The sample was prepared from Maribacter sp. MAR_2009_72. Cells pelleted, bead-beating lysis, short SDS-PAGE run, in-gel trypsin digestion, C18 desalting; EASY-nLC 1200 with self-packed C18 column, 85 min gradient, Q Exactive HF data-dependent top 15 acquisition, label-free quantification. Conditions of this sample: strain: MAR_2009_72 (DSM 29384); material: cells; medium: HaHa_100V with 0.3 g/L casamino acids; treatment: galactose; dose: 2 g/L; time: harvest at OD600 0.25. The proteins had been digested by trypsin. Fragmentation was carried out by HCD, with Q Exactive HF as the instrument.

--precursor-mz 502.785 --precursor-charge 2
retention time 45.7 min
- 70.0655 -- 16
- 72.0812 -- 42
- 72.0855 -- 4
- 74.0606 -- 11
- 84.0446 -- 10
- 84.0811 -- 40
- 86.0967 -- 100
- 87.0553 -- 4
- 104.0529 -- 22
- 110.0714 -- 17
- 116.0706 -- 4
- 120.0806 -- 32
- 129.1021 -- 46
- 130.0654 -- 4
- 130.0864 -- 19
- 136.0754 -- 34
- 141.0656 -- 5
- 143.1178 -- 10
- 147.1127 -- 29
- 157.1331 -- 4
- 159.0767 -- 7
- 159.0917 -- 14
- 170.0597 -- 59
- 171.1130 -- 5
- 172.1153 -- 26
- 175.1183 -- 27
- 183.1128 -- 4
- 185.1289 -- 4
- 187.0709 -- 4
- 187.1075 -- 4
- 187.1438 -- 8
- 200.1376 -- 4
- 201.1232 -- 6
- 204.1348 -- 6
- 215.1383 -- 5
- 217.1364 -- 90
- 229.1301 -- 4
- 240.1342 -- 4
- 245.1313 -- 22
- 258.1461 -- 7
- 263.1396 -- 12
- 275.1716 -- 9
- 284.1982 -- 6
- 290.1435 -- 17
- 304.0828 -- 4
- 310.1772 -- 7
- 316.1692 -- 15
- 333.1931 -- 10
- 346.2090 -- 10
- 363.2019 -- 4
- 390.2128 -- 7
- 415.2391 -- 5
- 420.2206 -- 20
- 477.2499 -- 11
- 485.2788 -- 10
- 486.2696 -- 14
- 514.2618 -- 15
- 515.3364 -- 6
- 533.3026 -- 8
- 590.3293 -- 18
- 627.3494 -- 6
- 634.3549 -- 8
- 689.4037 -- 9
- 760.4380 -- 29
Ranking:
1) MIAVIMAAGK: 0.99
Chemical formula: C44H81N11O11S2 | Intensity explained: 55% | Neutral mass: 1003.555 Da | Order not shown by the fragments: M1-I2
Explained peaks: 72.0812 imm. V | 84.0811 imm. K-NH3 | 86.0967 imm. L/I | 104.0529 imm. M | 129.1021 y1-H2O | 130.0864 y1-NH3 | 143.1178 int. AV-CO | 147.1127 y1 | 157.1331 int. IA-CO | 171.1130 int. AV | 185.1289 int. IA | 187.1075 y2-NH3 | 204.1348 y2 | 217.1364 a2 | 245.1313 b2 | 258.1461 y3-NH3 | 275.1716 y3 | 284.1982 int. IAV | 316.1692 b3 | 346.2090 y4 | 415.2391 b4 | 477.2499 y5 | 590.3293 y6 | 689.4037 y7 | 760.4380 y8